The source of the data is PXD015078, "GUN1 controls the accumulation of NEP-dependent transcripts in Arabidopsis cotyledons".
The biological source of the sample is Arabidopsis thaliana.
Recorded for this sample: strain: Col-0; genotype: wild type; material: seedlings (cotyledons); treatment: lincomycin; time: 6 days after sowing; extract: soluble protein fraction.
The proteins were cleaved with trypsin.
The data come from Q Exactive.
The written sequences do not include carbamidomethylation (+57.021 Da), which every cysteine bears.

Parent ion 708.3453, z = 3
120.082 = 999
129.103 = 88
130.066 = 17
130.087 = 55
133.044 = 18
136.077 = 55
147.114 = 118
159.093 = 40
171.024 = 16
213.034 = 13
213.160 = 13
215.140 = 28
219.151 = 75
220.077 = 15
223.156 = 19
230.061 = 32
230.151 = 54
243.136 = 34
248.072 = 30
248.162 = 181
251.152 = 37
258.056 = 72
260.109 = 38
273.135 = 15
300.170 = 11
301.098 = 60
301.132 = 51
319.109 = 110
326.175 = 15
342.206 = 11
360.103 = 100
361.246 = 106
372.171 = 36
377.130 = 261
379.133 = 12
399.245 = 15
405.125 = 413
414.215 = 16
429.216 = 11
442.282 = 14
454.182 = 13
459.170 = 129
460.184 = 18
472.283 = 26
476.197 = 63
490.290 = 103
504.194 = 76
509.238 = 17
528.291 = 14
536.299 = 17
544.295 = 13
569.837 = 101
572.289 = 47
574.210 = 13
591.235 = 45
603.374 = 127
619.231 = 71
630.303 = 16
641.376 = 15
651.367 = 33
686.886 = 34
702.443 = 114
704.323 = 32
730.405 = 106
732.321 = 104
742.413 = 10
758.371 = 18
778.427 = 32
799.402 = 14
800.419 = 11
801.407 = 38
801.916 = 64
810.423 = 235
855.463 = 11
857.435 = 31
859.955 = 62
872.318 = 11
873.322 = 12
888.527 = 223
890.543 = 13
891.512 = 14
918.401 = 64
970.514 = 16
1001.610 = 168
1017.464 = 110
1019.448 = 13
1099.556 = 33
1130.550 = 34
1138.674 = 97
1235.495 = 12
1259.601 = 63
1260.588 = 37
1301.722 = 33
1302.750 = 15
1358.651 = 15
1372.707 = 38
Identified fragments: 147.114: y1; 248.162: y2; 361.246: y3; 490.290: y4; 603.374: y5; 702.443: y6; 888.527: y7; 1001.610: y8; 1138.674: y9; 569.837: y9^2; 1301.722: y10; 651.367: y10^2; 686.886: y11^2; 730.405: y12^2; 810.423: y13^2; 859.955: y14^2; 258.056: b2; 405.125: b3; 504.194: b4; 1235.495: b10; 129.103: y1-H2O; 130.087: y1-NH3; 230.151: y2-H2O; 472.283: y4-H2O; 133.044: a1; 230.061: a2; 377.130: a3; 476.197: a4; 213.160: internal-VI; 215.140: internal-LT; 220.077: internal-CS-CO; 223.156: internal-HL-CO; 243.136: internal-IE; 248.072: internal-CS; 251.152: internal-HL; 260.109: internal-VC; 273.135: internal-YH-CO; 300.170: internal-LW; 301.098: internal-CSA-H2O; 301.132: internal-YH; 319.109: internal-CSA; 342.206: internal-VIE; 372.171: internal-AYH; 414.215: internal-YHL; 536.299: internal-HLWV; 120.082: imm. F; 136.077: imm. Y; 159.093: imm. W
Matches:
1) CN(-nh3)FVCSAYHLWVIELTK: 75%
Precursor neutral mass: 2122.014 Da